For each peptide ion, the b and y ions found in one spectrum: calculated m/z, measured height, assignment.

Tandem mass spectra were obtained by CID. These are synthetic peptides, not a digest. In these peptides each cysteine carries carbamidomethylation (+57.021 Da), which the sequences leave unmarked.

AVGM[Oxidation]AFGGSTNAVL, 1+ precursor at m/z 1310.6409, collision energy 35
593.275 2 b6
650.297 2 b7
707.318 5 b8
718.373 9 y8
794.350 4 b9
865.441 10 y9
895.398 4 b10
936.479 4 y10
1009.441 20 b11
1080.478 45 b12
1083.514 2 y11
1140.535 23 y12
1179.546 100 b13
1239.604 2 y13

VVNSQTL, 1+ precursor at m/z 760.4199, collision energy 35
313.187 16 b3
361.208 6 y3
400.219 13 b4
448.240 3 y4
528.278 96 b5
562.283 18 y5
629.325 100 b6
661.352 1 y6

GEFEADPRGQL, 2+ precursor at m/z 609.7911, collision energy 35
187.071 2 b2
260.160 1 y2
317.182 2 y3
334.140 12 b3
443.225 1 y8++
451.704 2 b8++
463.182 27 b4
473.283 4 y4
516.759 70 y9++
534.219 28 b5
544.244 51 b10++
570.336 100 y5
581.280 5 y10++
649.246 51 b6
685.363 56 y6
746.299 2 b7
756.400 45 y7
885.442 21 y8
902.400 6 b8
959.422 2 b9
1032.511 4 y9
1087.480 2 b10

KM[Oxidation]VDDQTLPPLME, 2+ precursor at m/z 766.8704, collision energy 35
276.138 1 b2
279.101 1 y2
392.185 3 y3
489.238 4 y4
490.233 1 b4
571.282 1 b10++
586.291 100 y5
605.260 3 b5
627.824 6 b11++
693.344 38 b12++
699.375 3 y6
733.319 4 b6
834.366 3 b7
947.450 95 b8
1043.508 1 y9
1044.503 3 b9
1141.556 1 b10
1158.535 3 y10
1254.640 5 b11
1257.603 3 y11
1404.639 1 y12

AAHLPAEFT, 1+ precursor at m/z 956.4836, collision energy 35
280.140 12 b3
393.224 46 b4
396.177 1 y3
490.277 3 b5
561.314 7 b6
564.266 89 y5
677.350 30 y6
690.357 44 b7
814.409 38 y7
837.425 100 b8
885.446 1 y8

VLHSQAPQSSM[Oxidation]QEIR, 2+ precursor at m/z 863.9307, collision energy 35
288.203 3 y2
350.219 10 b3
417.246 1 y3
437.251 3 b4
545.304 2 y4
565.309 14 b5
591.782 1 b11++
636.346 50 b6
689.325 2 y12++
692.340 3 y5
757.854 62 y13++
779.372 6 y6
814.396 7 y14++
948.490 3 b9
994.462 2 y8
1035.522 1 b10
1091.515 100 y9
1162.552 35 y10
1182.557 2 b11
1290.611 9 y11
1310.616 2 b12
1377.643 19 y12
1439.658 4 b13
1552.742 4 b14

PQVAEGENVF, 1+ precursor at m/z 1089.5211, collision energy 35
396.224 1 b4
525.267 6 b5
565.262 1 y5
582.288 2 b6
694.304 7 y6
711.331 8 b7
765.341 2 y7
825.374 10 b8
924.442 100 b9

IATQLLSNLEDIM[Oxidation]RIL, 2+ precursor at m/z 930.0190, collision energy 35
401.287 6 y3
414.235 3 b4
509.784 3 y8++
527.319 8 b5
548.323 10 y4
610.321 1 y10++
640.403 5 b6
661.407 8 y5
666.863 2 y11++
723.405 3 y12++
727.435 3 b7
776.433 20 y6
787.435 4 y13++
807.930 76 b14++
837.958 6 y14++
841.478 9 b8
864.472 100 b15++
873.477 14 y15++
905.476 13 y7
954.562 9 b9
1018.560 8 y8
1083.604 10 b10
1132.603 8 y9
1198.631 9 b11
1219.635 22 y10
1311.715 6 b12
1332.719 7 y11
1445.803 3 y12
1458.751 6 b13
1614.852 1 b14

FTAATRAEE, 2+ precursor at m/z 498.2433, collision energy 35
148.060 2 y1
249.123 27 b2
277.103 2 y2
303.148 2 y5++
320.160 4 b3
348.140 2 y3
374.185 6 y7++
391.198 9 b4
424.717 21 b8++
492.245 1 b5
504.241 4 y4
605.289 26 y5
648.346 5 b6
676.326 21 y6
719.383 9 b7
747.363 100 y7
848.411 29 y8